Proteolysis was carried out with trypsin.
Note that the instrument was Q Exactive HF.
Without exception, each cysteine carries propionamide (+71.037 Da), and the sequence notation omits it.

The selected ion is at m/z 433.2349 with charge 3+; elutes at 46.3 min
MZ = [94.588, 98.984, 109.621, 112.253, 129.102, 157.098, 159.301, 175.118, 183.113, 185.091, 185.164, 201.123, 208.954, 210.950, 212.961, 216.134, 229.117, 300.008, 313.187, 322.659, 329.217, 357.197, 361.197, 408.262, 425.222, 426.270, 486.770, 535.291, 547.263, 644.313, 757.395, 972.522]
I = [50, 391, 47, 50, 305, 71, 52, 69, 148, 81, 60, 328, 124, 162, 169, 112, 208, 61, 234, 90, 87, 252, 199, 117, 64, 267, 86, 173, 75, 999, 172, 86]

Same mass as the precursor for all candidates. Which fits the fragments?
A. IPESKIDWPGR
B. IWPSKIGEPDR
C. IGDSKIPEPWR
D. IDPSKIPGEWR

(D)
Matched b and y fragment ions: 1 for A, 1 for B, 2 for C and 9 for D.

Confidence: very high, 99%
Assigned peaks:
* 644.313 = y5
* 201.123 = a2
* 426.270 = int(PSKI)
* 357.197 = y9(3+)
* 313.187 = int(PSK)
* 229.117 = b2
* 361.197 = y2
* 535.291 = y9(2+)
* 757.395 = y6
* 216.134 = int(SK)
* 322.659 = y5(2+)
* 329.217 = int(SKI)
* 972.522 = y8
* 185.091 = int(PS)
* 547.263 = y4
* 157.098 = int(PS-CO)
* 175.118 = y1